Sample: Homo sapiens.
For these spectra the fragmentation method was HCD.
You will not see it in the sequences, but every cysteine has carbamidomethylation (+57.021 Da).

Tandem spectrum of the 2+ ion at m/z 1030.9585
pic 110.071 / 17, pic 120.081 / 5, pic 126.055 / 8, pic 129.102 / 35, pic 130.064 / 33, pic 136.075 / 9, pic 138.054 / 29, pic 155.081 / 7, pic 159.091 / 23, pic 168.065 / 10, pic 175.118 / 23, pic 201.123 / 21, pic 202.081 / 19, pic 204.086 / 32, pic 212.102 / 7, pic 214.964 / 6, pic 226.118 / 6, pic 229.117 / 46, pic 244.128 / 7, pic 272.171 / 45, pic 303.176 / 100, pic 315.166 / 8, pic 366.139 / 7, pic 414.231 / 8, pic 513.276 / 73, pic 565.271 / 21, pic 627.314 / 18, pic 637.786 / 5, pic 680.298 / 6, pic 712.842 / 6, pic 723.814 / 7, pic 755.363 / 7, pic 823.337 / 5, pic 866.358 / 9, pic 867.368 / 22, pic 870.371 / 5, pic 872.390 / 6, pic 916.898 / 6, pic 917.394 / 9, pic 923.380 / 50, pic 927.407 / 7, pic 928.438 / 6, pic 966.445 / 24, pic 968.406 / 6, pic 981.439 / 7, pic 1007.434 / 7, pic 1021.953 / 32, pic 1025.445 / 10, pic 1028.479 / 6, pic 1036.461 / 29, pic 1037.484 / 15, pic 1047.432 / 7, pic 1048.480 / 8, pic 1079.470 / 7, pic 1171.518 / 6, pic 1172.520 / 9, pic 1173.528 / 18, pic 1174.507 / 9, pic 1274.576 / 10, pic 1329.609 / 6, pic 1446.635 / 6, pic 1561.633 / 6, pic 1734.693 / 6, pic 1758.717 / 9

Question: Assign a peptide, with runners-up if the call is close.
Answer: EVVATN(+0.98)GDTHLGGEDFDQR
Match confidence: high
Other contenders: none

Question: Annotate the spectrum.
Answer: 303.18 (y2), 923.38 (y8), 229.12 (b2), 1021.95 (precursor-H2O++), 1036.46 (y9), 966.45 (y18++), 175.12 (y1), 867.37 (y16++), 565.27 (y4), 201.12 (a2), 1173.53 (y10), 110.07 (imm. H), 1025.45 (b10), 1274.58 (y11), 866.36 (y7), 917.39 (y17++ isotope), 1758.72 (b17), 1007.43 (b10-H2O), 723.81 (y13++), 1561.63 (y14), 680.30 (y5), 1446.64 (y13), 916.90 (y17++), 637.79 (y11++), 120.08 (imm. F), 823.34 (y15-NH3++), 870.37 (b9-H2O)

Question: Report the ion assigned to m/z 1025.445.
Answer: The ion at m/z 1025.445 is b10, corresponding to the first 10 residues (EVVATNGDTH), charge 1+.

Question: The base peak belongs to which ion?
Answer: The signal at m/z 303.176 corresponds to y2, namely the last 2 residues (QR), charge 1+.

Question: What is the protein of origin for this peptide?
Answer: Endoplasmic reticulum chaperone BiP (HSPA5, P11021), residues 243 to 261.